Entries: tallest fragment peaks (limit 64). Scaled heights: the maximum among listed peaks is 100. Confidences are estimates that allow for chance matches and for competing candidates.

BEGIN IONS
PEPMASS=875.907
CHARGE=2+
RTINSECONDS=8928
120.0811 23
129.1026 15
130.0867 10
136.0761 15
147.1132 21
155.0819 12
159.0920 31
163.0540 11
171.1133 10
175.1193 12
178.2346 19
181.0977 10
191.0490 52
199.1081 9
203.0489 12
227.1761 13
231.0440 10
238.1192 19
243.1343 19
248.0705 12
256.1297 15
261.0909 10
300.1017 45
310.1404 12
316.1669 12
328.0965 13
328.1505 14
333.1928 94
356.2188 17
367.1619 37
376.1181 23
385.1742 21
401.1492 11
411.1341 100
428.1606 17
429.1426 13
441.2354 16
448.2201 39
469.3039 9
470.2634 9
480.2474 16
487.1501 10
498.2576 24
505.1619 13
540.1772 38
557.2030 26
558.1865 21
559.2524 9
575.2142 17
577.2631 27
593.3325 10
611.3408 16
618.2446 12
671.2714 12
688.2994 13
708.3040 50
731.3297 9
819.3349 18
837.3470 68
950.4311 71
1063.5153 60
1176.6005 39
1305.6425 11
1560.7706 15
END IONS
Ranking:
1. [Carbamyl]-M[Oxidation]GPTELLIEMEDWK: 90%
PTMs: carbamylation on the N-terminus and oxidation on M1 | Explained intensity: 67% | Residues whose order the peaks leave open: P3-T4
Peaks accounted for: 147.11 = y1, 333.19 = y2, 448.22 = y3, 577.26 = y4, 708.30 = y5, 837.35 = y6, 950.43 = y7, 1063.52 = y8, 1176.60 = y9, 1305.64 = y10, 1560.77 = y13, 191.05 = b1, 248.07 = b2, 575.21 = b5, 688.30 = b6, 129.10 = y1-H2O, 130.09 = y1-NH3, 316.17 = y2-NH3, 559.25 = y4-H2O, 819.33 = y6-H2O, 428.16 = b4-H2O, 557.20 = b5-H2O, 163.05 = a1, 155.08 = internal-GP, 171.11 = internal-PT-CO, 181.10 = internal-PT-H2O, 199.11 = internal-PT, 227.18 = internal-LL, 238.12 = internal-GPT-H2O, 243.13 = internal-EL, 256.13 = internal-GPT, 261.09 = internal-EM, 310.14 = internal-PTE-H2O, 328.15 = internal-PTE, 356.22 = internal-ELL, 376.12 = internal-MED, 385.17 = internal-GPTE, 441.24 = internal-PTEL, 469.30 = internal-ELLI, 505.16 = internal-EMED, 159.09 = Imm-W

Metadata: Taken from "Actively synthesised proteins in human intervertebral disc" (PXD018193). The sample derives from Homo sapiens. Sample details: material: nucleus pulposus; treatment: ex vivo explant culture with heavy arginine and lysine in hypoxia (1% oxygen); time: 7 days; medium: arginine- and lysine-free alpha-MEM with 10% dialysed FBS, Arg6 and Lys4. Protease: trypsin. Data were collected with HCD fragmentation on Orbitrap Fusion Lumos.